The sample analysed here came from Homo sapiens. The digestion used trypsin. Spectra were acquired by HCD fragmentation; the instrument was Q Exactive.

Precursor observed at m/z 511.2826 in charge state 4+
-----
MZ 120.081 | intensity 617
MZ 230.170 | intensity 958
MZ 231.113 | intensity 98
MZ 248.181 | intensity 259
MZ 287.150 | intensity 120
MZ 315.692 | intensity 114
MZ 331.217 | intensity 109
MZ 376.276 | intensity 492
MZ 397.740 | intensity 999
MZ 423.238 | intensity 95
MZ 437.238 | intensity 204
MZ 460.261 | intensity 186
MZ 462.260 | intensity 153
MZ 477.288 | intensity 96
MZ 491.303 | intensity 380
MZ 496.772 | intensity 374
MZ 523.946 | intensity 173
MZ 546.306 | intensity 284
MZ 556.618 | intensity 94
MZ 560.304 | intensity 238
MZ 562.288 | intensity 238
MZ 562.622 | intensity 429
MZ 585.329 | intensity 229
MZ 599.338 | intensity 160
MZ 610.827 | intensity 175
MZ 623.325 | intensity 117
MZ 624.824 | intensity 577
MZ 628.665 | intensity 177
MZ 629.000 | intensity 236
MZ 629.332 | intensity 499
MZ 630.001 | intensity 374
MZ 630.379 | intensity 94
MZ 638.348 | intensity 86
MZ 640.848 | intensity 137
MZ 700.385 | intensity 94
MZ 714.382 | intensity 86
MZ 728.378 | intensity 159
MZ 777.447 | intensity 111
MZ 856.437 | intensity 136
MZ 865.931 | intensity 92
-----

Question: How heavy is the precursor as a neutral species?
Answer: 2041.101 Da, the result of (m/z minus 1.00728) times 4.

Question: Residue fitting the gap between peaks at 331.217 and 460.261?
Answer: The gap equals 129.044 and corresponds to glutamate (E), which has a residue mass of 129.043.

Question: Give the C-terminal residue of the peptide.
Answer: K (lysine).

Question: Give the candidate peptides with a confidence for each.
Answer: [+229.1629]-TEREQFVEFRDK[+229.1629] (very high)

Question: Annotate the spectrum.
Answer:
| m/z | ion |
|---|---|
| 120.081 | imm. F |
| 230.170 | intact tag |
| 315.692 | y3-NH3^2 |
| 331.217 | b1 |
| 376.276 | y1 |
| 397.740 | y4^2 |
| 437.238 | b5^2 |
| 460.261 | b2 |
| 462.260 | y5^2 |
| 491.303 | y2 |
| 560.304 | b7^2 |
| 585.329 | y7^2 |
| 599.338 | b3-NH3 |
| 624.824 | b8^2 |
| 630.379 | y3-NH3 |
| 640.848 | y8-NH3^2 |
| 728.378 | b4-NH3 |
| 777.447 | y4-NH3 |

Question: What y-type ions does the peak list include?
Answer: y1, y2, y4, y5 and y7.

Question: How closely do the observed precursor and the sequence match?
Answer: The mass error is +0.7 ppm, as the calculated m/z is 511.2822.